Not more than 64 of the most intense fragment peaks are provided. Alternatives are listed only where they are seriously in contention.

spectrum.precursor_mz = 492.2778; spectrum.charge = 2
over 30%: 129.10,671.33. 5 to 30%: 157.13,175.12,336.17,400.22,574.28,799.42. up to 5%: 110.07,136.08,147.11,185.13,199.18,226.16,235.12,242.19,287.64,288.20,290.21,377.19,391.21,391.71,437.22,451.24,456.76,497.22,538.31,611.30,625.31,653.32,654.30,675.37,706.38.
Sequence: ALKPHFDR
Conf.: almost certain
Other possibilities: n/a
Error: +6.3 ppm; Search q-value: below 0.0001; Protein: HIT family protein (DVU_1652, Q72BI4); Organism: Nitratidesulfovibrio vulgaris
Fragment annotation: y5 at 671.33, y6 2+ at 400.22, y1 at 175.12, a2 at 157.13, y5 2+ at 336.17, y6 at 799.42, y4 at 574.28, LK internal at 242.19, PH internal at 235.12, y3 at 437.22, y5-NH3 at 654.30, y4 2+ at 287.64, immonium H at 110.07, b2 at 185.13, PHFD internal at 497.22, y6-H2O 2+ at 391.21, y7 2+ at 456.76, KP internal at 226.16, y5-H2O at 653.32, y6-NH3 2+ at 391.71

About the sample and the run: The study covers Nitratidesulfovibrio vulgaris str. Hildenborough and Methanococcus maripaludis S2. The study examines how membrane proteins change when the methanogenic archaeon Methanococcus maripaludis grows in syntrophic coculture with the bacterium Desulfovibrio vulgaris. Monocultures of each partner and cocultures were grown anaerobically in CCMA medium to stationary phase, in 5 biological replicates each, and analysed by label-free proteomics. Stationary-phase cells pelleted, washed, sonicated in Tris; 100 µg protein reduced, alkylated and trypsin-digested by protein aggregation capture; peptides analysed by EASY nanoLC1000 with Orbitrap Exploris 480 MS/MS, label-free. Recorded for this sample: material: whole cells; medium: CCMA medium, anaerobic, 37 °C; time: stationary phase. Enzyme: trypsin. Fragmentation was carried out by HCD, with Orbitrap Exploris 480 as the instrument.